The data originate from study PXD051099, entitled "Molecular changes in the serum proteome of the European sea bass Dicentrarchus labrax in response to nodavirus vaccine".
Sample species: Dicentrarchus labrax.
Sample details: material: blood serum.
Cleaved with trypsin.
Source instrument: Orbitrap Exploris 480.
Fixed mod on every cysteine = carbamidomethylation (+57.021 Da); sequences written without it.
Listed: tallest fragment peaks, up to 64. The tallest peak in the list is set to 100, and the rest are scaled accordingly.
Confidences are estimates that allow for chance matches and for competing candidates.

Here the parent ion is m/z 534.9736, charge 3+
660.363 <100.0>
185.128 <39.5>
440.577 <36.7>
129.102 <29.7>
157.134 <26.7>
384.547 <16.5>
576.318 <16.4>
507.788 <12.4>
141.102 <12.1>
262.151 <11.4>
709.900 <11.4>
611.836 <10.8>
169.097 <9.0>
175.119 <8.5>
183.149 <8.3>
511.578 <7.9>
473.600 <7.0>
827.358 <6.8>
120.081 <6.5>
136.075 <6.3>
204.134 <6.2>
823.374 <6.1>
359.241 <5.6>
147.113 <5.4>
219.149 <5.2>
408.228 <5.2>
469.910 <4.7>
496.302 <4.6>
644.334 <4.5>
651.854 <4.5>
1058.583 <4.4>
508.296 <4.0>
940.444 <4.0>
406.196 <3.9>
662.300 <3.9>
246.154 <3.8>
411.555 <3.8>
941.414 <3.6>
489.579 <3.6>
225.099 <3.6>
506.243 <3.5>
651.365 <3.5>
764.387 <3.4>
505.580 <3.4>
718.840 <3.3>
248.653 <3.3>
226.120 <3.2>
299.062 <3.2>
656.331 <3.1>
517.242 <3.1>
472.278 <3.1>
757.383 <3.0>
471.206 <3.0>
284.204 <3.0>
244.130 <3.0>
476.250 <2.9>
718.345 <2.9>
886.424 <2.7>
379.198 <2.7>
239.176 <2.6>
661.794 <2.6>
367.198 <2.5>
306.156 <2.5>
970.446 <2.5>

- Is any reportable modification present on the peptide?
  No modification to report.

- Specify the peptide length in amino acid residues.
  It has 15 residues.

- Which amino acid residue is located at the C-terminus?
  Arginine, symbol R.

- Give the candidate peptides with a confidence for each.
  ALVPAHAVVTRPESR
Confidence in the match: very strong

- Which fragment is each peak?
  660.363 -> y12++ | 185.128 -> b2+ | 440.577 -> y12+++ | 157.134 -> a2+ | 576.318 -> y10++ | 507.788 -> y9++ | 141.102 -> int PA-CO | 262.151 -> y2+ | 709.900 -> y13++ | 611.836 -> y11++ | 169.097 -> int PA | 175.119 -> y1+ | 473.600 -> y13+++ | 651.854 -> y12-NH3++ | 306.156 -> int PAH